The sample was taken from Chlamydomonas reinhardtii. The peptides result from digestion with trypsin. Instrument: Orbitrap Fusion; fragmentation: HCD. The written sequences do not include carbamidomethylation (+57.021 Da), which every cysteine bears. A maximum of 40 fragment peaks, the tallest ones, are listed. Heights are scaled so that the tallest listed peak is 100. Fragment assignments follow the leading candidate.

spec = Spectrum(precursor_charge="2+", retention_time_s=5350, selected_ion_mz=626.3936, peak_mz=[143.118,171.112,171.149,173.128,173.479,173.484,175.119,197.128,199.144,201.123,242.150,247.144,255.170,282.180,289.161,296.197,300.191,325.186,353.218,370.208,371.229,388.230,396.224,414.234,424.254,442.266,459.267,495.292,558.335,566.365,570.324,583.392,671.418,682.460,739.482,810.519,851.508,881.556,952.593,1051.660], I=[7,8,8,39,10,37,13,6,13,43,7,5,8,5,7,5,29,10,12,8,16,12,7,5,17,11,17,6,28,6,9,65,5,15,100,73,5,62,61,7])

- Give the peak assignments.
  175.119 y1, 583.392 y5, 682.460 y6, 739.482 y7, 810.519 y8, 881.556 y9, 952.593 y10, 1051.660 y11, 201.123 b2, 300.191 b3, 371.229 b4, 442.266 b5, 570.324 b7, 566.365 y5-NH3, 282.180 b3-H2O, 353.218 b4-H2O, 424.254 b5-H2O, 495.292 b6-H2O, 173.128 a2, 143.118 int VA-CO, 171.112 int VA, 171.149 int VV-CO, 197.128 int VP, 199.144 int VV, 242.150 int VAA, 296.197 int VPV, 325.186 int AGVP

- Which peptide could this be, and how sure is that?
  * SLVAAAGVPVVIR - confident

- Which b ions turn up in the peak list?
  b2, b3, b4, b5 and b7.

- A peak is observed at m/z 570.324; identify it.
  The peak at m/z 570.324 belongs to b7, i.e. the first 7 residues (SLVAAAG), charge 1+.